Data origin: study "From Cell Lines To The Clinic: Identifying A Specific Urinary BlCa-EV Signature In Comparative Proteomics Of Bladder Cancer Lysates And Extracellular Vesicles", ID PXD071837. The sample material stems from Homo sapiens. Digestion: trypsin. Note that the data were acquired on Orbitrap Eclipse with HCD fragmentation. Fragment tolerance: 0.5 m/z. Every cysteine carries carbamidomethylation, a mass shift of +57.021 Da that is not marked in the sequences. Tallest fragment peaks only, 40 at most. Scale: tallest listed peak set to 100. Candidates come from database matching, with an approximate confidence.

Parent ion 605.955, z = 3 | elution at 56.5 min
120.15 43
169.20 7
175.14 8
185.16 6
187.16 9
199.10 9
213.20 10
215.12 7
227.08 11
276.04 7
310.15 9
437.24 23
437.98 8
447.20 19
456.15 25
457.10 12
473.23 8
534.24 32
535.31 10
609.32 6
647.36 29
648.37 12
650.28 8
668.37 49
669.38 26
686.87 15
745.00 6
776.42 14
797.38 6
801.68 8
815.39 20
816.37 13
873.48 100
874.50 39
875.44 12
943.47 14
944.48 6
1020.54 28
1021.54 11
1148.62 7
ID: PVGSDPDFQPELSGAGSR (99%)
Mods: none; Molecular formula: C77H118N22O29; Calculated mass: 1814.8435 Da; Explained intensity: 73%; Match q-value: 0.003; Protein's organism: Homo sapiens; Stretches of unproven order: P1-D5, P6-D7, G14-S17
Matched peaks: 873.48 y9, 668.37 b7, 120.15 immonium F, 874.50 y9 iso1, 534.24 y6, 647.36 y7, 669.38 b7 iso1, 456.15 b5, 437.24 y9(2+), 815.39 b8, 447.20 y5, 943.47 b9, 776.42 y8, 816.37 b8 iso1, 648.37 y7 iso1, 650.28 b7-H2O, 175.14 y1, 169.20 a2, 1148.62 y11, 215.12 y5-H2O(2+), 944.48 b9 iso1, 797.38 b8-H2O